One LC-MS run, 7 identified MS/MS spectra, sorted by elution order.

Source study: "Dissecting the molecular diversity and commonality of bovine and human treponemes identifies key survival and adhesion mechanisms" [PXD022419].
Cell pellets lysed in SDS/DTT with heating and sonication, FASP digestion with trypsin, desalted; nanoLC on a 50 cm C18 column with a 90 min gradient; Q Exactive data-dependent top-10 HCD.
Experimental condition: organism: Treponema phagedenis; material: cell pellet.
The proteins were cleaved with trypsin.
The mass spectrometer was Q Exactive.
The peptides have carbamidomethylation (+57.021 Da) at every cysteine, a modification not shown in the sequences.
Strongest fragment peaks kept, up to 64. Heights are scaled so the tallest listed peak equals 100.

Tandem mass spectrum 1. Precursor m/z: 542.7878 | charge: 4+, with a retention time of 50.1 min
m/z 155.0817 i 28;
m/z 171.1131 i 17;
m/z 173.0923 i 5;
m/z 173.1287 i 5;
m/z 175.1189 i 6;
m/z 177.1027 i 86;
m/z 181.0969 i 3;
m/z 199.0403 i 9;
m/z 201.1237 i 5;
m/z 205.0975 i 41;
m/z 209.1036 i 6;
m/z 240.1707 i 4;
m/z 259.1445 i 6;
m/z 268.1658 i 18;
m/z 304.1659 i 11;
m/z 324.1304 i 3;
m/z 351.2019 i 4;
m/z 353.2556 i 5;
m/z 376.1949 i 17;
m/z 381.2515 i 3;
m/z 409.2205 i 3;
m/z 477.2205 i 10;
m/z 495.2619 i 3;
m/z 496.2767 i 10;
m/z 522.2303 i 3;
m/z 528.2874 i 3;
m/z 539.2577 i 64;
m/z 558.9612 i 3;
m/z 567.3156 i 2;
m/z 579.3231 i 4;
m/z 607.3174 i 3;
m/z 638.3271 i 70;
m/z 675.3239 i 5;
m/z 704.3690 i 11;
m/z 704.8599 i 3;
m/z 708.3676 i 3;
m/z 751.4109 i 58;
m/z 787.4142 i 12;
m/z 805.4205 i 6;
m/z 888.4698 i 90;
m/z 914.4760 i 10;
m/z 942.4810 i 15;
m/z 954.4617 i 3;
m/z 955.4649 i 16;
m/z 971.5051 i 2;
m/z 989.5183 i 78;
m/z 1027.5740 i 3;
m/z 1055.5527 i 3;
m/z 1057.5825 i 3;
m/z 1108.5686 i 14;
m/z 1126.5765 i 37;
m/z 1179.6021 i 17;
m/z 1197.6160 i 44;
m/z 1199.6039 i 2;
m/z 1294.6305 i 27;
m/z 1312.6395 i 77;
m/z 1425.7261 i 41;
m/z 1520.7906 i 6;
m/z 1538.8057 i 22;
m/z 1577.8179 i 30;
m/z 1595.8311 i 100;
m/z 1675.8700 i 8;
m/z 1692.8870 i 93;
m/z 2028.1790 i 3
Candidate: GFVATPGLIDAHTHLVYGGSR (confidence 0.99)
Theoretical neutral mass: 2167.1174 Da; Precursor error: +2.1 ppm; Share of listed intensity explained: 87%; Bond coverage: 17 of 20; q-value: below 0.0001; Neutral mass: 2167.122 Da
Marked peaks: int PG (155.0817) | int VA (171.1131) | int AT (173.0923) | y1 (175.1189) | a2 (177.1027) | b2 (205.0975) | int AH (209.1036) | int PGL (268.1658) | b3 (304.1659) | int DAH (324.1304) | y4 (376.1949) | int PGLI (381.2515) | y9^2 (495.2619) | int PGLID (496.2767) | y5-NH3 (522.2303) | y5 (539.2577) | int PGLIDA (567.3156) | y6 (638.3271) | y20^3 (704.3690) | y13-NH3^2 (704.8599) | y7 (751.4109) | y8 (888.4698) | y9 (989.5183) | y10-H2O (1108.5686) | y10 (1126.5765) | y11 (1197.6160) | y12-H2O (1294.6305) | y12 (1312.6395) | y13 (1425.7261) | y14-H2O (1520.7906) | y14 (1538.8057) | y15-H2O (1577.8179) | y15 (1595.8311) | y16-NH3 (1675.8700) | y16 (1692.8870)

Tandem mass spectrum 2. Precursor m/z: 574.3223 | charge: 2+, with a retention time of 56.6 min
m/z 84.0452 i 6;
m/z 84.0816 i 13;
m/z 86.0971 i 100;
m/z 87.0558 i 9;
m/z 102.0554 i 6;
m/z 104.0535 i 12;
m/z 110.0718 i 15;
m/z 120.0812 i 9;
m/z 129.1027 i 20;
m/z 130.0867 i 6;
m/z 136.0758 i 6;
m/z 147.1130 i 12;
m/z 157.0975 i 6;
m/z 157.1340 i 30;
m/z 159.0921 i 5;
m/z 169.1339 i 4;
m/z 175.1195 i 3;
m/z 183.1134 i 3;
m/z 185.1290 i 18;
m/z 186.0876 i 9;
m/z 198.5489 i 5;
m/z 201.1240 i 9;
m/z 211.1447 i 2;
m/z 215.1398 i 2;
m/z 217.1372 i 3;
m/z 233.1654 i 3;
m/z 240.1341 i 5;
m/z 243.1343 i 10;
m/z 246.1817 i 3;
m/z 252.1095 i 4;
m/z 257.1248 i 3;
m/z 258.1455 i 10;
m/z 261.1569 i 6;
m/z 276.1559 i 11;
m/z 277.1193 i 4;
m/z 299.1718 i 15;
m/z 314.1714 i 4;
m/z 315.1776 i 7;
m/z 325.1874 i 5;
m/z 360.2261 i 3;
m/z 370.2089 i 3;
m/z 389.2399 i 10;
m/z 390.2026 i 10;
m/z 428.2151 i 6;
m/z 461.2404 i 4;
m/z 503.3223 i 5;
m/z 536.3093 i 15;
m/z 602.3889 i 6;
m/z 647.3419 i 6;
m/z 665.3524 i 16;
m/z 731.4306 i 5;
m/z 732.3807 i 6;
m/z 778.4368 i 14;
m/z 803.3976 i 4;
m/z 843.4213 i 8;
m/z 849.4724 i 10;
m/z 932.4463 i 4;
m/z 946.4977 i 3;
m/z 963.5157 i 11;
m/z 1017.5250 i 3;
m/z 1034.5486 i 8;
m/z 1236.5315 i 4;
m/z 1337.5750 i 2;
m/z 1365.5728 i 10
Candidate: LANALEFIEK (confidence 0.99)
Theoretical neutral mass: 1146.6285 Da; Precursor error: +1.4 ppm; Share of listed intensity explained: 72%; Bond coverage: 9 of 9; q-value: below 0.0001; Neutral mass: 1146.630 Da
Marked peaks: imm(E-H2O) (84.0452) | imm(K-NH3) (84.0816) | imm(L/I) (86.0971) | imm(N) (87.0558) | imm(E) (102.0554) | imm(F) (120.0812) | y1-H2O (129.1027) | y1-NH3 (130.0867) | y1 (147.1130) | a2 (157.1340) | b2 (185.1290) | int AN (186.0876) | int LE-CO (215.1398) | int LE (243.1343) | int ANA (257.1248) | y2-H2O (258.1455) | y2 (276.1559) | int EF (277.1193) | b3 (299.1718) | int ALE (314.1714) | b4 (370.2089) | y3 (389.2399) | int LEF (390.2026) | int NALE (428.2151) | int ALEF (461.2404) | y4 (536.3093) | y5-H2O (647.3419) | y5 (665.3524) | y6 (778.4368) | y7 (849.4724) | y8-NH3 (946.4977) | y8 (963.5157) | y9-NH3 (1017.5250) | y9 (1034.5486)
Likely interfering peptide: HNMILGHESCGEVVEVGSLVK, 4+, precursor 574.29. Ions: y2 (246.1817) | b2 (252.1095) | y5 (503.3223) | y6 (602.3889) | y7 (731.4306) | b7 (803.3976) | b8 (932.4463) | b11 (1236.5315) | b12 (1365.5728)

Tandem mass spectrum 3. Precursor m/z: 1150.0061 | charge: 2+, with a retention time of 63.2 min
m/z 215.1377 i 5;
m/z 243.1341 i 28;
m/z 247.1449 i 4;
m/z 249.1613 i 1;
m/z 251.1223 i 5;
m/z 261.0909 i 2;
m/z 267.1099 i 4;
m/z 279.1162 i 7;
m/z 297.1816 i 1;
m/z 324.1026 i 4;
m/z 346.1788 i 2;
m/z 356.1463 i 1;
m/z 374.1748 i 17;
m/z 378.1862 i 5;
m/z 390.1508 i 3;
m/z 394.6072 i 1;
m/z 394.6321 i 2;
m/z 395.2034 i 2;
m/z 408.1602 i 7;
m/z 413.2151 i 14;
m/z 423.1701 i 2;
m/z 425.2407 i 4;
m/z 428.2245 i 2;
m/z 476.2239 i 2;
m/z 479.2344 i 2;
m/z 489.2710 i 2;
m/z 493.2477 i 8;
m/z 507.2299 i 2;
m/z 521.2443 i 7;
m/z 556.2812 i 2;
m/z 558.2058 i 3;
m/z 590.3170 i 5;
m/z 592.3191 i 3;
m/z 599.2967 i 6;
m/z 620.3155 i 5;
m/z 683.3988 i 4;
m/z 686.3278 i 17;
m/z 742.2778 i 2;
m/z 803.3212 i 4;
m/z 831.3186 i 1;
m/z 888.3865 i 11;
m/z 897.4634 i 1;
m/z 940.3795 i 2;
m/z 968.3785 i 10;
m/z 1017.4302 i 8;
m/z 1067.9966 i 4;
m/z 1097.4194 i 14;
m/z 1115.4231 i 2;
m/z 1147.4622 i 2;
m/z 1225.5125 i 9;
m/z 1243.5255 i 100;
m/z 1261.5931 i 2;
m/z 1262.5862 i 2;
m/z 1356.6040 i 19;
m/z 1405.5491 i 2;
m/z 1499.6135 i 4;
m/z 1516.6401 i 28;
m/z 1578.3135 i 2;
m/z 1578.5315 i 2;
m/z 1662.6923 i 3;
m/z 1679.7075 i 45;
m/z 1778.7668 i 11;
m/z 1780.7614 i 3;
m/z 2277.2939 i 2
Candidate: LEMFVYCLPEESDSWHEK (confidence 0.99)
Theoretical neutral mass: 2297.9973 Da; Precursor error: +0.1 ppm; Share of listed intensity explained: 82%; Bond coverage: 12 of 17; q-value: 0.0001; Neutral mass: 2297.998 Da
Marked peaks: a2 (215.1377) | b2 (243.1341) | int FV (247.1449) | int MF-CO (251.1223) | int EM (261.0909) | int HE (267.1099) | int MF (279.1162) | int YC (324.1026) | a3 (346.1788) | int PEE (356.1463) | b3 (374.1748) | int MFV (378.1862) | int EMF-H2O (390.1508) | y3-H2O (395.2034) | int EMF (408.1602) | y3 (413.2151) | int VYC (423.1701) | a4 (493.2477) | int EMFV (507.2299) | b4 (521.2443) | int PEESD (558.2058) | a5 (592.3191) | y4 (599.2967) | b5 (620.3155) | y5 (686.3278) | y7 (888.3865) | y8 (1017.4302) | y10-H2O (1225.5125) | y10 (1243.5255) | y11 (1356.6040) | y12-NH3 (1499.6135) | y12 (1516.6401) | y13-NH3 (1662.6923) | y13 (1679.7075) | y14 (1778.7668)

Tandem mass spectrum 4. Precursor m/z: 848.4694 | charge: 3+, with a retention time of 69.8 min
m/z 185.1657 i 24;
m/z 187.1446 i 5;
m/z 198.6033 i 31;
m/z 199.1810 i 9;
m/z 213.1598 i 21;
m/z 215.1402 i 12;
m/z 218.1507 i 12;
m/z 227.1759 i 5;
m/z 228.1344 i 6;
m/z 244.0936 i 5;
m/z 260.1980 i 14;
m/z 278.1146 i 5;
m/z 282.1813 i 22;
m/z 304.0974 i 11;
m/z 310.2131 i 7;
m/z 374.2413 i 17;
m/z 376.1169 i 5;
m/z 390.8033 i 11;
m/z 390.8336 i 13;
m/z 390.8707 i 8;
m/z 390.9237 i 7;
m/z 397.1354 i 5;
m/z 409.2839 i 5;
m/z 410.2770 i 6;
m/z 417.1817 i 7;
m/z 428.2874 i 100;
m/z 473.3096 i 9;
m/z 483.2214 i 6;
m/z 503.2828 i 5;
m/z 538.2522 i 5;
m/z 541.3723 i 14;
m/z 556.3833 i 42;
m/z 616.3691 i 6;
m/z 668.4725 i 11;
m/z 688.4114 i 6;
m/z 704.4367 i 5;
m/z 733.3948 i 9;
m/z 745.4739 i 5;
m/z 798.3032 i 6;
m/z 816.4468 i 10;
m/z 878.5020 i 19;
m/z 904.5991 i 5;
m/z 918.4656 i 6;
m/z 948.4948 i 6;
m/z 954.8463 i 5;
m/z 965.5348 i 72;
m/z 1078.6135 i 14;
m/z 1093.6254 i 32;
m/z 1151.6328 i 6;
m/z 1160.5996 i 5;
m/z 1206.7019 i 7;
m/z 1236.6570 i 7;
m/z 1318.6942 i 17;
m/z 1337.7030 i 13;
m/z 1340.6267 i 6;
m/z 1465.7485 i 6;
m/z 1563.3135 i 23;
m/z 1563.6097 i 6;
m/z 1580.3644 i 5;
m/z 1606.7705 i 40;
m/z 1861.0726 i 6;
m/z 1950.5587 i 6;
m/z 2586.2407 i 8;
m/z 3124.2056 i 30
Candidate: KVLLTIYNSGDNFLSSSYLPALK (confidence 0.90)
Theoretical neutral mass: 2542.3683 Da; Precursor error: +7.1 ppm; Share of listed intensity explained: 35%; Bond coverage: 9 of 22; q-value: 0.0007; Neutral mass: 2542.386 Da
Marked peaks: y2 (260.1980) | int LPA (282.1813) | y4-H2O (410.2770) | y4 (428.2874) | y5 (541.3723) | b6 (668.4725) | y6 (704.4367) | b13^2 (733.3948) | y8 (878.5020) | y9 (965.5348) | y10 (1078.6135) | b12 (1318.6942)
Likely interfering peptide: LGMDVVLAHPEGYNVMEDVVGVAK, 3+, precursor 848.10. Ions: y2 (218.1507) | y4 (374.2413) | b4 (417.1817) | y5 (473.3096) | y8 (816.4468) | y11 (1160.5996)

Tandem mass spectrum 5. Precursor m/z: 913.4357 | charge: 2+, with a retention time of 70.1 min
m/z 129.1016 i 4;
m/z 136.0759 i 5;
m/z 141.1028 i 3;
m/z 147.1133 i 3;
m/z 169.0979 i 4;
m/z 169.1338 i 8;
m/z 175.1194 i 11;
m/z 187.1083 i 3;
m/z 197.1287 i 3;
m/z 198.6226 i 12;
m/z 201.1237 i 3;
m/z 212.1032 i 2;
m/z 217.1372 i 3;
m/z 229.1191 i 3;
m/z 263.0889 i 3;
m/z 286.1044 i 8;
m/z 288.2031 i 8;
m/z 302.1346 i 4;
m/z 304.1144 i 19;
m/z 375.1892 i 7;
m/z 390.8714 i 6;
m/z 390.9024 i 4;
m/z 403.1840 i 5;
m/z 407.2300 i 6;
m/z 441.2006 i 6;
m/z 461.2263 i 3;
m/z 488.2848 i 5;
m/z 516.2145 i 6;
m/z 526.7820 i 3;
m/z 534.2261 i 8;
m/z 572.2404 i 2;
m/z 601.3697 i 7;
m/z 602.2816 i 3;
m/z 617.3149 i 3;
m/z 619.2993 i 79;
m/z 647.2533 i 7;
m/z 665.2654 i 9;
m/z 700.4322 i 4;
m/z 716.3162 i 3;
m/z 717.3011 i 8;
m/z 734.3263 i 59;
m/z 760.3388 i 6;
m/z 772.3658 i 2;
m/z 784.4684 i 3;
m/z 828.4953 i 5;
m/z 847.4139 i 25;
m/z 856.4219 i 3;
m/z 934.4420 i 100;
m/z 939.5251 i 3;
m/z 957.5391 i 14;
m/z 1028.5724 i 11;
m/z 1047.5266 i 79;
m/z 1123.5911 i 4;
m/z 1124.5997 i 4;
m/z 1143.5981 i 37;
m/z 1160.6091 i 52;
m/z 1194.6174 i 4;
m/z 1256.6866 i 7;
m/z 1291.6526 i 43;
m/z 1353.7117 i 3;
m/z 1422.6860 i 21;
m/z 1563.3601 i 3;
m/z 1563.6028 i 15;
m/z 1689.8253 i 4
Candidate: TSDVMM(ox)LVSINGNCLR (confidence 0.90)
Theoretical neutral mass: 1824.8532 Da; Precursor error: +2.0 ppm; Share of listed intensity explained: 19%; Bond coverage: 6 of 15; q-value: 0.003; Neutral mass: 1824.857 Da
Marked peaks: y1 (175.1194) | b3-H2O (286.1044) | y2 (288.2031) | b3 (304.1144) | a4 (375.1892) | b4 (403.1840) | b5-H2O (516.2145) | b5 (534.2261) | y5 (619.2993) | y6-NH3 (716.3162)

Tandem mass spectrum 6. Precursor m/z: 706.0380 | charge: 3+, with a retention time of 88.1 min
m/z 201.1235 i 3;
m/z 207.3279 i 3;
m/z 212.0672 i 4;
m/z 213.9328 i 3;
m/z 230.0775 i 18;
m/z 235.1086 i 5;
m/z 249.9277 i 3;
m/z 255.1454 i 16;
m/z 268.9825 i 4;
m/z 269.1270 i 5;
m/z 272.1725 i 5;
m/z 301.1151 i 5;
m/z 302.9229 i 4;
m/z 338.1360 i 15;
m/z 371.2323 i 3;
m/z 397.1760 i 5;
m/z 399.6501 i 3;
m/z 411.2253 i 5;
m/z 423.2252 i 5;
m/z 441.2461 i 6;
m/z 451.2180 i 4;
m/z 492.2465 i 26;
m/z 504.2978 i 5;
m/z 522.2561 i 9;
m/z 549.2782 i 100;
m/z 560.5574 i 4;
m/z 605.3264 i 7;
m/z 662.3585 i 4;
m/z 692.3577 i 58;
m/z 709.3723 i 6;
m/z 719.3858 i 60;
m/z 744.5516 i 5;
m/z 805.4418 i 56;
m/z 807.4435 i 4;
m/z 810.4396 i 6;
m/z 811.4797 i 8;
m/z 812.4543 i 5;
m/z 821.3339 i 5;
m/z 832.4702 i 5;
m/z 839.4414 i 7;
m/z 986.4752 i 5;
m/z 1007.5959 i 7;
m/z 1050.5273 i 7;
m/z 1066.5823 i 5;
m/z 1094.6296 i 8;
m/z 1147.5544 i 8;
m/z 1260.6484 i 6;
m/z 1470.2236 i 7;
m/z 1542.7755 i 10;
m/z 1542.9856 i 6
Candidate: EPELASIVLNNMLSITSER (confidence 0.90)
Theoretical neutral mass: 2115.0882 Da; Precursor error: +1.9 ppm; Share of listed intensity explained: 35%; Bond coverage: 5 of 18; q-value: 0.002; Neutral mass: 2115.092 Da
Marked peaks: b3-H2O (338.1360) | int ASIV (371.2323) | int PELA (411.2253) | int VLNN (441.2461) | b4-H2O (451.2180) | y4 (492.2465) | b5-H2O (522.2561) | y5 (605.3264) | y6 (692.3577) | y7 (805.4418) | y9 (1050.5273) | b10 (1066.5823)

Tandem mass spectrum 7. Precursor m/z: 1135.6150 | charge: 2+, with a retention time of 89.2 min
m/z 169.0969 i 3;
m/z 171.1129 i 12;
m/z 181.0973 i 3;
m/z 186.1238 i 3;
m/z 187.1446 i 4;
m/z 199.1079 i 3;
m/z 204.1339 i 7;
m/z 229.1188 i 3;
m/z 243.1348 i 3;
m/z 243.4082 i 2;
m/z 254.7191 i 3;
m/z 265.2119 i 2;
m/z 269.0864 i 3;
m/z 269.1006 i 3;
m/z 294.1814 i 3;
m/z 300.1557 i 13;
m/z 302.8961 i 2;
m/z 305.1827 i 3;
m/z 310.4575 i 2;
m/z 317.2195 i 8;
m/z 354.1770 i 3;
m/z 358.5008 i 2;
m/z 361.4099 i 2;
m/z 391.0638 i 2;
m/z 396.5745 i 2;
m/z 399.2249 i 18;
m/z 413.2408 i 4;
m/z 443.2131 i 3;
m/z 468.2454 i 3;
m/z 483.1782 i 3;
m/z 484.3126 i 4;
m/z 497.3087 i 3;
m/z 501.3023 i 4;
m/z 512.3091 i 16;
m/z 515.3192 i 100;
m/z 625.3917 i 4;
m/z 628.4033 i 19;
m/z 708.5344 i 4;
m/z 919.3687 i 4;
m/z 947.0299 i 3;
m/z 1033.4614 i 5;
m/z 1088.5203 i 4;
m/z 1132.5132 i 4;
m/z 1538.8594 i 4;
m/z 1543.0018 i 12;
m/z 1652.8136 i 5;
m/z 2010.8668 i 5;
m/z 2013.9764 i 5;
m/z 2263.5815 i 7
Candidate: GLEVLIMSDEIDDIVIPTIGK (confidence 0.90)
Theoretical neutral mass: 2269.2127 Da; Precursor error: +1.2 ppm; Share of listed intensity explained: 66%; Bond coverage: 9 of 20; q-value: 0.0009; Neutral mass: 2269.215 Da
Marked peaks: b2 (171.1129) | int PT-H2O (181.0973) | y2-H2O (186.1238) | int PT (199.1079) | y2 (204.1339) | int EV (229.1188) | int LE (243.1348) | b3 (300.1557) | y3 (317.2195) | b4 (399.2249) | int DDIV (443.2131) | a5 (484.3126) | y5-H2O (497.3087) | b5 (512.3091) | y5 (515.3192) | b6 (625.3917) | y6 (628.4033)